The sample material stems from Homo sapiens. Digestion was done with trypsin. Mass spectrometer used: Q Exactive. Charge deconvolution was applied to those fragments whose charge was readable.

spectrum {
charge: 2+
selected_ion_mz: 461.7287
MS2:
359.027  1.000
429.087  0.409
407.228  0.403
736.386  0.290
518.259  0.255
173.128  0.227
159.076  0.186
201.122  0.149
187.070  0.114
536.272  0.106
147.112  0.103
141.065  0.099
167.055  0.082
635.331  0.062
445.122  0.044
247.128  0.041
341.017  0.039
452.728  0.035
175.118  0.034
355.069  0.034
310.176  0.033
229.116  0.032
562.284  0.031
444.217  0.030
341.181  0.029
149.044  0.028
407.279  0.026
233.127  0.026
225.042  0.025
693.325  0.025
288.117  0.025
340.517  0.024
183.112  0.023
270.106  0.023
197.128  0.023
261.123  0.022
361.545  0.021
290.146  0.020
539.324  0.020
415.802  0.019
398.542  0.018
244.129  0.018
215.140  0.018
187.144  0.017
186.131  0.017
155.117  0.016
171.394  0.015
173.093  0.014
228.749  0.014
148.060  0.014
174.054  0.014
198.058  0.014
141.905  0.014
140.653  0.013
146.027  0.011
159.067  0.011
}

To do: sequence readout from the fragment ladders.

Precursor (2+) at m/z 461.7287: neutral mass 921.443 Da.

The y ladder begins at 19.018 (water plus a proton) and is read from the C-terminus:
y1 147.112: +128.094 = K
y2 310.176: +163.064 = Y
y3 407.228: +97.052 = P
y4 536.272: +129.044 = E
y5 635.331: +99.059 = V
y6 736.386: +101.055 = T
MH+ - last y ion: 186.06 = a gap that may be W, or A + D, or E + G (this step gives no order)

b ladder (N-terminus first), start = proton (1.007):
b 187.070: +186.063 = a gap that may be W, or A + D, or E + G (this step gives no order)
b 288.117: +101.047 = T

That gives <186.063>TVEPYK; these steps do not settle the rest.

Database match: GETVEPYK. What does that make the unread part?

- GE: calculated 186.064, observed 186.063
The whole peptide comes to 921.444 Da, against 921.443 measured.

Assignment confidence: near certain
Fragment annotation:
407.23 → y3
736.39 → y6
518.26 → y4-H2O
159.08 → a2
187.07 → b2
536.27 → y4
147.11 → y1
635.33 → y5
452.73 → precursor-H2O++
310.18 → y2
288.12 → b3
270.11 → b3-H2O